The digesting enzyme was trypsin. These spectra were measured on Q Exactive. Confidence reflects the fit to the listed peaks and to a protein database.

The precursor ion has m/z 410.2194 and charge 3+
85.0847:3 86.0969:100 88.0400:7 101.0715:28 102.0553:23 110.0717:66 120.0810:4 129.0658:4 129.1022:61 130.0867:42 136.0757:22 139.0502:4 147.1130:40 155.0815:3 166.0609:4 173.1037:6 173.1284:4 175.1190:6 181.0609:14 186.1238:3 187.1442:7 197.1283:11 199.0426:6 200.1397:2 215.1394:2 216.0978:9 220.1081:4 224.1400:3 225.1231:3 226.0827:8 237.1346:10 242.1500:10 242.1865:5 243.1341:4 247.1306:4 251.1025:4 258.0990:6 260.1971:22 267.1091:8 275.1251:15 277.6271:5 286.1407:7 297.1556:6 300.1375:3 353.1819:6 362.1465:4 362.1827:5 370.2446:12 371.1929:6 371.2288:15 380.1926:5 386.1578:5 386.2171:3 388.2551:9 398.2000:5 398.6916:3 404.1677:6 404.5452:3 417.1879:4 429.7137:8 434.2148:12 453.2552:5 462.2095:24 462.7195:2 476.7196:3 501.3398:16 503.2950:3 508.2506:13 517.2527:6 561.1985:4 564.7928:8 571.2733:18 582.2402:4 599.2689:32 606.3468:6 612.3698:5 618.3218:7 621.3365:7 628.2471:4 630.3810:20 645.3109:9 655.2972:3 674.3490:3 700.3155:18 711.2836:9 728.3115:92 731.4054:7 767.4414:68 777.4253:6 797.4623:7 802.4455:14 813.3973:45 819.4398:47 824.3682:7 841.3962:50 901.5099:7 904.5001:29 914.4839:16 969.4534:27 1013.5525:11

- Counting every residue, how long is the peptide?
  Peptide length = 10 residues.

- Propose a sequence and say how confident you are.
  [-17.0265]-QNVHHEIQLK - confident, 99%

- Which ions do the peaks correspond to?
  86.0969 [imm L/I] | 728.3115 [b6+] | 767.4414 [y6+] | 110.0717 [imm H] | 129.1022 [y1-H2O+] | 841.3962 [b7+] | 813.3973 [a7+] | 130.0867 [y1-NH3+] | 147.1130 [y1+] | 599.2689 [b5+] | 904.5001 [y7+] | 101.0715 [imm Q] | 969.4534 [b8+] | 462.2095 [b4+] | 102.0553 [imm E] | 260.1971 [y2+] | 630.3810 [y5+] | 571.2733 [a5+] | 700.3155 [a6+] | 501.3398 [y4+] | 371.2288 [y3-NH3+] | 275.1251 [HH internal] | 508.2506 [HEIQ internal] | 434.2148 [a4+] | 370.2446 [y3-H2O+] | 242.1500 [IQ internal] | 237.1346 [VH internal] | 711.2836 [b6-NH3+] | 388.2551 [y3+] | 267.1091 [HE internal] | 226.0827 [b2+] | 824.3682 [b7-NH3+] | 297.1556 [a3+] | 371.1929 [EIQ internal] | 517.2527 [HHEI internal] | 353.1819 [EIQ-H2O internal] | 404.1677 [HHE internal] | 612.3698 [y5-H2O+] | 380.1926 [HEI internal] | 386.1578 [HHE-H2O internal] | 362.1827 [HEI-H2O internal] | 242.1865 [y2-H2O+] | 243.1341 [EI internal] | 582.2402 [b5-NH3+] | 247.1306 [HH-CO internal] | 300.1375 [b5++] | 404.5452 [p-NH3+++] | 225.1231 [EI-H2O internal] | 476.7196 [b8-NH3++] | 215.1394 [EI-CO internal]
Likely co-fragmented peptide: ISQVALDEARK (3+, m/z 410.57): 503.2950 [y4+] | 618.3218 [y5+] | 731.4054 [y6+] | 802.4455 [y7+] | 901.5099 [y8+]